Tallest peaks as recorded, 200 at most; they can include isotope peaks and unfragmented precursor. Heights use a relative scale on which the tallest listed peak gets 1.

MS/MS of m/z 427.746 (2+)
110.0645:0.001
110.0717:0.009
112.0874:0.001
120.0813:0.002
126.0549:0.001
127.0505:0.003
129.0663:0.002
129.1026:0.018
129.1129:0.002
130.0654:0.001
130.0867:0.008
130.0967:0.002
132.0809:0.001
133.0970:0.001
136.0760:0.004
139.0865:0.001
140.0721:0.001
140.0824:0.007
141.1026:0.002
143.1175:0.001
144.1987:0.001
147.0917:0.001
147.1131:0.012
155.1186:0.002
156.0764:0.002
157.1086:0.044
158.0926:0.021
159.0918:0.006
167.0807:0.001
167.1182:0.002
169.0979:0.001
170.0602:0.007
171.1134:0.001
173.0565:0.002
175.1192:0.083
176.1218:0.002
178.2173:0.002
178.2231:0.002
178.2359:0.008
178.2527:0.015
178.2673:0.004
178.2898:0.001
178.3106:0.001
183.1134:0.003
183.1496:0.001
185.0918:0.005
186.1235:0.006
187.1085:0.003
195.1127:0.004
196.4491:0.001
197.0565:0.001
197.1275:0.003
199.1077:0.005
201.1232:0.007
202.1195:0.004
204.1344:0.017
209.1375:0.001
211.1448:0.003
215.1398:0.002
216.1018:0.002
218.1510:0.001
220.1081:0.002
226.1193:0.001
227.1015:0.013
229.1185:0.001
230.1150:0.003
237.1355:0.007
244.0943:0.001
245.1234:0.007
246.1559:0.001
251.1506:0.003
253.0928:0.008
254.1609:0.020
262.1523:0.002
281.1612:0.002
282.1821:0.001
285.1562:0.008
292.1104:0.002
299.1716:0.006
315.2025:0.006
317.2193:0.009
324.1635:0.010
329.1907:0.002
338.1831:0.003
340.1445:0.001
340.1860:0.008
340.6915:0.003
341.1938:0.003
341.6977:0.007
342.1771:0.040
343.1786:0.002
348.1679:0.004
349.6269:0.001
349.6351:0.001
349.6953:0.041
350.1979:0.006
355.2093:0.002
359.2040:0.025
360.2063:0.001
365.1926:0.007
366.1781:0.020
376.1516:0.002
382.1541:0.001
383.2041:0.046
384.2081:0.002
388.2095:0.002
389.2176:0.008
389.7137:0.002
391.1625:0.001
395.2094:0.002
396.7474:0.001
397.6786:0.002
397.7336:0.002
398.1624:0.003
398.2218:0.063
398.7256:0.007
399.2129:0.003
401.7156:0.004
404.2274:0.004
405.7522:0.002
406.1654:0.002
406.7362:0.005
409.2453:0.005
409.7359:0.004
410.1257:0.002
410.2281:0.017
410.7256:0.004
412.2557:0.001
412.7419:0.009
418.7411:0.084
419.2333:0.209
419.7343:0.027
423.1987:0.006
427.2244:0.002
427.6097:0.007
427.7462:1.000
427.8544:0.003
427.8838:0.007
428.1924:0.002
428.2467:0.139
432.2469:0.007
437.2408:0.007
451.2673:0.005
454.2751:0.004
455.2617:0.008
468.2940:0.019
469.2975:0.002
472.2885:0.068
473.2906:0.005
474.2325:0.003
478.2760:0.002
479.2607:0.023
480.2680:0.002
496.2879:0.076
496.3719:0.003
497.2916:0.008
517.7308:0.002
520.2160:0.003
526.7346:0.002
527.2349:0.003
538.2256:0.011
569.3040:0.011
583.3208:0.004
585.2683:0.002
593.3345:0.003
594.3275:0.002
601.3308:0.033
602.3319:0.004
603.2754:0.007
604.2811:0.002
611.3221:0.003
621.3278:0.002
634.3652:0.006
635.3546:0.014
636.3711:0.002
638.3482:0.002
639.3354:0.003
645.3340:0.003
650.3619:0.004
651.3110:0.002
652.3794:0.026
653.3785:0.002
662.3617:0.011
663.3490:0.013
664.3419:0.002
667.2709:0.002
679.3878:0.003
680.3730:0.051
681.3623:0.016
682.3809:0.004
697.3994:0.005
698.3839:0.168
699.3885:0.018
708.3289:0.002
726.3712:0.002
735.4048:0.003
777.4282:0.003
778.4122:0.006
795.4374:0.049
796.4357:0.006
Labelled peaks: 112.0874: R-17 immonium; 129.1129: a(1); 157.1086: y(1)-18; 158.0926: y(1)-17; 167.0807: internal-PS-18; 175.1192: y(1); 176.1218: y(1)+i; 183.1496: internal-LP-28; 185.0918: internal-PS; 199.1077: internal-PE-28; 211.1448: internal-LP; 227.1015: internal-PE; 237.1355: b(2)-17; 245.1234: y(2)-17; 254.1609: b(2); 262.1523: y(2); 340.1860: internal-PEL; 341.1938: y(3)-18; 342.1771: y(3)-17; 343.1786: y(3)-17+i; 349.6953: y(6)(2+); 350.1979: y(6)(2+)+i; 355.2093: a(3); 359.2040: y(3); 360.2063: y(3)+i; 365.1926: b(3)-18; 366.1781: b(3)-17; 383.2041: b(3); 384.2081: b(3)+i; 418.7411: p-18(2+); 419.2333: p-17(2+); 419.7343: p-17(2+)+i; 427.7462: p(2+); 437.2408: internal-PELP; 454.2751: y(4)-18; 455.2617: y(4)-17; 468.2940: a(4); 469.2975: a(4)+i; 472.2885: y(4); 473.2906: y(4)+i; 478.2760: b(4)-18; 479.2607: b(4)-17; 480.2680: b(4)-17+i; 496.2879: b(4); 497.2916: b(4)+i; 583.3208: y(5)-18; 601.3308: y(5); 602.3319: y(5)+i; 652.3794: a(6); 653.3785: a(6)+i; 662.3617: b(6)-18; 663.3490: b(6)-17; 680.3730: b(6); 681.3623: y(6)-17; 698.3839: y(6); 699.3885: y(6)+i
Ranking:
1. RPELPSR: 0.99
PTMs: none | Formula: C36H63N13O11 | Calculated mass: 853.4770 Da | Share of listed intensity explained: 74% | Order not fixed by the main ion series: none
Further peaks fit a co-eluting peptide: GDLHDIGK (2+), giving 147.1131: y(1); 173.0565: b(2); 204.1344: y(2); 317.2193: y(3); 423.1987: b(4); 432.2469: y(4); 538.2256: b(5); 569.3040: y(5); 651.3110: b(6); 708.3289: b(7)

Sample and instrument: The sample under study is from Moorella thermoacetica ATCC 39073. Protease: trypsin. These are HCD spectra acquired on Orbitrap Fusion Lumos.